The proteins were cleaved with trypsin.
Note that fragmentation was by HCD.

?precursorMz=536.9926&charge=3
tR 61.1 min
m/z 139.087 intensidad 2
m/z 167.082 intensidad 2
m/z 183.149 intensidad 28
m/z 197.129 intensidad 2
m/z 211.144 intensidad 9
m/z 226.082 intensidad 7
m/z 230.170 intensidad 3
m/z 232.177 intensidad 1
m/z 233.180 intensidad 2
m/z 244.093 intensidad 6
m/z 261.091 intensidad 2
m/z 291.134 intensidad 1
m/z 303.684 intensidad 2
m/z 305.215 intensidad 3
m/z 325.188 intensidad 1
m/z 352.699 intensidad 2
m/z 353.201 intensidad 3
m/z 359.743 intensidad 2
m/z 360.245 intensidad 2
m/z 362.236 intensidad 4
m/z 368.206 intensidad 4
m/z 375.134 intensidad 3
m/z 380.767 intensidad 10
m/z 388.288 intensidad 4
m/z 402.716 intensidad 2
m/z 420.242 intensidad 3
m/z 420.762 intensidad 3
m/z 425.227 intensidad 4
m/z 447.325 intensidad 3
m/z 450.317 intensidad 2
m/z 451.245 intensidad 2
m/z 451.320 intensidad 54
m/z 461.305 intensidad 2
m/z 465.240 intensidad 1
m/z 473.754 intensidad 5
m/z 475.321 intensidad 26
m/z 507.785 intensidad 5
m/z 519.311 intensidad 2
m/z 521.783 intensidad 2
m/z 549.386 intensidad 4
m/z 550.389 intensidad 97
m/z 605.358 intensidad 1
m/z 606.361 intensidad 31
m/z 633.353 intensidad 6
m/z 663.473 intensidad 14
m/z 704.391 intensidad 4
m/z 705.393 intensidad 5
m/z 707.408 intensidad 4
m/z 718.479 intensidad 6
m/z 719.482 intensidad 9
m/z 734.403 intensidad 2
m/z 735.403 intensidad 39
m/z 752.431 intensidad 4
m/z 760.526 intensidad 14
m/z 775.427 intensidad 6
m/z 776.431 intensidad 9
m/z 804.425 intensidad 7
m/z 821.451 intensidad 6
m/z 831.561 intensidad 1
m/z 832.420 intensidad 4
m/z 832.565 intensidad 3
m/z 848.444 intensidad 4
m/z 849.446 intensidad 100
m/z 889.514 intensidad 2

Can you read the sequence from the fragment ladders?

The 3+ precursor at m/z 536.9926 corresponds to a neutral mass of 1607.956 Da.

Reading from the C-terminal end, the y series starts at water plus a proton (19.018):
y1 451.320: +432.302 = K(+304.21)
y2 550.389: +99.069 = V
y3 663.473: +113.084 = L/I
y4 760.526: +97.053 = P
Gap from the last y ion to MH+: 848.44 = an unread stretch

b series, read from the N-terminus, starting from a proton (1.007):
b1 362.236: +361.229 = G with the terminal +304.21
b2 475.321: +113.085 = L/I
b3 606.361: +131.040 = M
b4 735.403: +129.042 = E
b5 849.446: +114.043 = N

The sequence assigned to this spectrum is (tmtpro)-GIMENPIVK(tmtpro), and its computed mass is 1607.957 Da. The ladders do not distinguish L from I.

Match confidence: 99%
Fragment ions:
849.446,b_5
550.389,y_2
451.320,y_1
735.403,b_4
606.361,b_3
183.149,internal PI-CO
475.321,b_2
663.473,y_3
760.526,y_4
380.767,y_4++
211.144,internal PI
226.082,internal EN-H2O
244.093,internal EN
821.451,a_5
832.420,b_5-NH3
362.236,b_1
707.408,a_4
305.215,intact tag
375.134,internal MEN
447.325,a_2
261.091,internal ME
325.188,internal NPI